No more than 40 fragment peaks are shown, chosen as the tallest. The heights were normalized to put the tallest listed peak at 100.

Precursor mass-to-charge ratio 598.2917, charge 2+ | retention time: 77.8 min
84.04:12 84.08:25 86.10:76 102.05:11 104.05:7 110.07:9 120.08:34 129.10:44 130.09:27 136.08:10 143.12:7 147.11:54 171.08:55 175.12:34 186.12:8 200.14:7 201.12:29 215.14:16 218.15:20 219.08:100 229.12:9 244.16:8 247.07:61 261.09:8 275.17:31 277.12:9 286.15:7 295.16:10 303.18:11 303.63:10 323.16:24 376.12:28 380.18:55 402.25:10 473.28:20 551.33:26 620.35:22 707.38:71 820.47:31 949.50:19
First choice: DMELSFAVQR - 0.99
Modified residues: none; Chemical formula: C51H82N14O17S; Explained intensity: 56%; Measured neutral mass: 1194.569 Da
Fragment assignments: 219.08 a(2), 86.10 Imm-L/I, 707.38 y(6), 247.07 b(2), 175.12 y(1), 120.08 Imm-F, 820.47 y(7), 201.12 int. LS, 376.12 b(3), 620.35 y(5), 473.28 y(4), 949.50 y(8), 84.04 Imm-E-18, 303.18 y(2), 102.05 Imm-E, 402.25 y(3), 261.09 int. ME, 104.05 Imm-M, 286.15 y(2)-17

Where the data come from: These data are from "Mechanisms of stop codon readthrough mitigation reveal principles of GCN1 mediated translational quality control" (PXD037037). Species listed for the study: Caenorhabditis elegans and Homo sapiens. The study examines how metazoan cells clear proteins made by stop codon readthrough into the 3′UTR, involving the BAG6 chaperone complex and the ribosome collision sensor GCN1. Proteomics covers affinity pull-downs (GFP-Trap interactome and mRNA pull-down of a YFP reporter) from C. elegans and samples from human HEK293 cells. enzyme=trypsin. Run on Q Exactive HF, fragmented with HCD.